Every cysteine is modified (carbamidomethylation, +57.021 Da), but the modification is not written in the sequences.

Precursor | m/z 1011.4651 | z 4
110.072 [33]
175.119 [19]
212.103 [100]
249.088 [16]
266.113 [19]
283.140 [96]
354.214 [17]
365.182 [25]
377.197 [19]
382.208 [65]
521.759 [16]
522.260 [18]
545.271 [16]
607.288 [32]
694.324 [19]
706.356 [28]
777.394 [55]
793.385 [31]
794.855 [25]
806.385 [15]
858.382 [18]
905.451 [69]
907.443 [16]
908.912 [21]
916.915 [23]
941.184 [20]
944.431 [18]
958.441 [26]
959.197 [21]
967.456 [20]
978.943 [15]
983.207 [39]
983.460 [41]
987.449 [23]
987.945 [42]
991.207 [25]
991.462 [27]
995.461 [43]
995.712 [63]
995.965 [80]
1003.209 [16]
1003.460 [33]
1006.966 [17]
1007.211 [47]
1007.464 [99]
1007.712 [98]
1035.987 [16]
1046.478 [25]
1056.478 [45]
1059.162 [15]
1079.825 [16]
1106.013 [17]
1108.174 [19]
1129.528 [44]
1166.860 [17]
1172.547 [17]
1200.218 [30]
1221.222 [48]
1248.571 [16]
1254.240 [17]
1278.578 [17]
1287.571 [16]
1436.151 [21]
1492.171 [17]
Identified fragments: y1 +R 175.119, y3 +AM 377.197, y5 +TE 607.288, y6 +V 706.356, y7 +A 777.394, y8 +Q 905.451, y9^2 +H 521.759, y14^2 794.855, y16^2 +LD 908.912, y17^2 +A 944.431, y18^2 +S 987.945, y19^2 +H 1056.478, y20^2 +V 1106.013, y23^3 +NM(ox)T 858.382, y27^2 1436.151, y30^3 +THQ 1079.825, y32^3 +NF 1166.860, y33^3 +Y 1221.222, y34^3 +V 1254.240, b2 +NP 212.103, b3 +A 283.140, b4 +V 382.208, b5 +Y 545.271, b7 +NF 806.385, b10 +THQ 1172.547, b17^2 916.915, y18-H2O^2 978.943, b3-NH3 266.113, b4-NH3 365.182, b28-H2O^2 1492.171, a4 354.214, precursor-CH4SO^4 995.461, precursor-H2O^4 1006.966, precursor-NH3^4 1007.211, imm. H 110.072, y9^2 M+1 522.260, precursor-CH4SO^4 M+1 995.712, precursor-CH4SO^4 M+2 995.965, precursor-NH3^4 M+1 1007.464, precursor-NH3^4 M+2 1007.712
Matches:
#1 NPAVYNFTHQGAGLNM(ox)TVHSALDSDEQSHQAVTEAMR 99%
Mods: oxidation on M16
Chemical formula: C169H260N52O60S2
Intensity explained: 72%
Protein: Unconventional myosin-Ig (MYO1G, B0I1T2)
Residues: 224-260
Precursor neutral mass: 4041.831 Da
Residues the ladder does not order: N1-P2, N6-F7, T8-Q10, G11-L14, N15-T17, L22-D23, S24-S28, T33-E34, A35-M36

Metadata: Conditions of this sample: material: SDS-PAGE gel band of immunoprecipitate; treatment: immunoprecipitation with monoclonal antibody; extract: antibody pull-down, in-gel digest. Cleaved with trypsin. Fragmented using HCD.